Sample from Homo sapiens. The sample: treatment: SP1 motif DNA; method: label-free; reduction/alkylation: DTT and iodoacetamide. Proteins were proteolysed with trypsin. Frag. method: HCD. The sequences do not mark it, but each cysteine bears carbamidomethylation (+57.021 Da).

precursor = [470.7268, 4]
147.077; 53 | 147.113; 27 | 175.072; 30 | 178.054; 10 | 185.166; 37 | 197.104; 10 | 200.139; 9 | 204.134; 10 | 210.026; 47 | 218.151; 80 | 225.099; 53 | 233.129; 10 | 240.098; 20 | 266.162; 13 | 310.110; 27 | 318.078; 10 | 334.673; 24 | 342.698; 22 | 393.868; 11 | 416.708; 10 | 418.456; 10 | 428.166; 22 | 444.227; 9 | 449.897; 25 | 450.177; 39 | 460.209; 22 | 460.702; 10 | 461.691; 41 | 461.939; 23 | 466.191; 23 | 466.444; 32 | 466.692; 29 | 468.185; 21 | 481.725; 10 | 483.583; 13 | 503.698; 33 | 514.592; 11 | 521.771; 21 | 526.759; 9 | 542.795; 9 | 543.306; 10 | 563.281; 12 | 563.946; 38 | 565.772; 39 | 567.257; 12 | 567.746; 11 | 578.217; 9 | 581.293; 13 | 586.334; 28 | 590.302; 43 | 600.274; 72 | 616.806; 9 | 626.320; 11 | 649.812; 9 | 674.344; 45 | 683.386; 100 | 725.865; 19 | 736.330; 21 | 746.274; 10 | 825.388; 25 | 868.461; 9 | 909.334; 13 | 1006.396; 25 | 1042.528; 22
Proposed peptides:
* SSQETPAHSSGQPPRDAK (0.90)
Modifications: none
Formula: C76H122N26O30
Mass error: -2.1 ppm
Bonds covered: 10 of 17
Species: Homo sapiens
Order not fixed by the main ion series: Q3-E4, P6-A7, G11-Q12, P14-D16
Assignments: y1 (147.113), y2 (218.151), y5 (586.334), y6 (683.386), y8 (868.461), y10 (1042.528), y10++ (521.771), y11++ (590.302), y11+++ (393.868), y13++ (674.344), y13+++ (449.897), y14+++ (483.583), b2 (175.072), y2-H2O (200.139), y11-H2O++ (581.293), y12-H2O++ (616.806), a2 (147.077)